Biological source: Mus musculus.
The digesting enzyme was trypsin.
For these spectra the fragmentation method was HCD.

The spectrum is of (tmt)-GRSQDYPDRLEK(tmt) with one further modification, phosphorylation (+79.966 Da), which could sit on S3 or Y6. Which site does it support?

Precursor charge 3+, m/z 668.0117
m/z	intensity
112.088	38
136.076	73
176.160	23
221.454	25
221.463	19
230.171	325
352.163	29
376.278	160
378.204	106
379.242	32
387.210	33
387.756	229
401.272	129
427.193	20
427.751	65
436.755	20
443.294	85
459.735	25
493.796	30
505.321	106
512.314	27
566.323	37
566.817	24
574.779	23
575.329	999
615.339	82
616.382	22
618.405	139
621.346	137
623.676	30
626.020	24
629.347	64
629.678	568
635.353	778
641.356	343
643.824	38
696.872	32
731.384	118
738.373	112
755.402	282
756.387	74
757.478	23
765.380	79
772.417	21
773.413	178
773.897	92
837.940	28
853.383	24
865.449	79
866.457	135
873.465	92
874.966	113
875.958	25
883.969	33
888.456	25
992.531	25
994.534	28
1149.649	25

A modification at S3 accounts for y7 2+ at 575.329, y9 2+ at 696.872 and y7 at 1149.649, whereas one at Y6 does not. The modified site is S3, giving (tmt)-GRS(ph)QDYPDRLEK(tmt).

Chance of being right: 0.99
Assigned peaks: 112.088 = R-NH3 immonium; 136.076 = Y immonium; 230.171 = cleaved tag; 376.278 = y1; 378.204 = b5-H3PO4 2+; 379.242 = y4-NH3 2+; 387.756 = y4 2+; 427.193 = b5 2+; 436.755 = y5-NH3 2+; 443.294 = b2; 459.735 = b6-H3PO4 2+; 493.796 = y6 2+; 505.321 = y2; 512.314 = b3-H3PO4; 566.323 = y7-H2O 2+; 566.817 = y7-NH3 2+; 575.329 = y7 2+; 618.405 = y3; 635.353 = prec-H3PO4 3+; 643.824 = b9-H3PO4 2+; 696.872 = y9 2+; 731.384 = y10-H3PO4 2+; 755.402 = b5-H3PO4; 757.478 = y4-NH3; 853.383 = b5; 1149.649 = y7